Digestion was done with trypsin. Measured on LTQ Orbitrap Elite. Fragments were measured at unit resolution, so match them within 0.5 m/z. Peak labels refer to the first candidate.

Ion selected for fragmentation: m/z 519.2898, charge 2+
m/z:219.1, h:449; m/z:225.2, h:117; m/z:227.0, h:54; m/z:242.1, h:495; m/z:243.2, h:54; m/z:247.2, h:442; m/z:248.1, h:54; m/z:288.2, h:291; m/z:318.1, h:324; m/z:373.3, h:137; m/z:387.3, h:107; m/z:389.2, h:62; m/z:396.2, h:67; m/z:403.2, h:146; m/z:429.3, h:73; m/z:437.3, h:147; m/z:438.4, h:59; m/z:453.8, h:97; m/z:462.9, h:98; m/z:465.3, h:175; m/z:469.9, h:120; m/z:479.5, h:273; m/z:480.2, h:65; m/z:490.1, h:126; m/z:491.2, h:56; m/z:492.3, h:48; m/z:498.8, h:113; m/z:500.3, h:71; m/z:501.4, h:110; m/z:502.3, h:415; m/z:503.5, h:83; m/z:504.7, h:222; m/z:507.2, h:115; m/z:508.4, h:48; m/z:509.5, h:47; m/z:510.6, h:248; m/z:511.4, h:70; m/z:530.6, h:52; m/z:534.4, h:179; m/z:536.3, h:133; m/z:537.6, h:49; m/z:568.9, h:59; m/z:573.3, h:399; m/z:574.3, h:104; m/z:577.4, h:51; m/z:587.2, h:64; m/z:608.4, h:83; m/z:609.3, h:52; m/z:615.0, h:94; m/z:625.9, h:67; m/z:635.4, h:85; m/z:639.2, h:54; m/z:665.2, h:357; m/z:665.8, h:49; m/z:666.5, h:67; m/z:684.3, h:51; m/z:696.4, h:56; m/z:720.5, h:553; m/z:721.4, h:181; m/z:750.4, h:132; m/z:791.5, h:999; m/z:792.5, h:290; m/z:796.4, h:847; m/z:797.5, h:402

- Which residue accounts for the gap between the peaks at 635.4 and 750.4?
  The spacing comes out at 115.0. That corresponds to aspartate (D), residue mass 115.0.

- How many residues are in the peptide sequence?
  Number of residues: 9.

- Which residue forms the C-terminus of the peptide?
  Arginine, written R.

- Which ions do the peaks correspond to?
  288.2: y2, 403.2: y3, 502.3: y4, 573.3: y5, 720.5: y6, 791.5: y7, 396.2: y7^2, 469.9: y8^2, 247.2: b2, 318.1: b3, 465.3: b4, 536.3: b5, 635.4: b6, 750.4: b7, 219.1: a2, 437.3: a4, 503.5: y4+i, 574.3: y5+i, 721.4: y6+i, 792.5: y7+i

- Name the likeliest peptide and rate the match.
  * VFAFAVDLR (confidence 99%)

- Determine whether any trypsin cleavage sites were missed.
  None present.

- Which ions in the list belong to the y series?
  y2, y3, y4, y5, y6, y7 and y8.

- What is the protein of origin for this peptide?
  oxoglutarate dehydrogenase (succinyl-transferring) (Tb11.01.1740, Q383T1), residues 487 to 495.

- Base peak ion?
  The ion y7 accounts for m/z 791.5: the last 7 residues (AFAVDLR), charge 1+.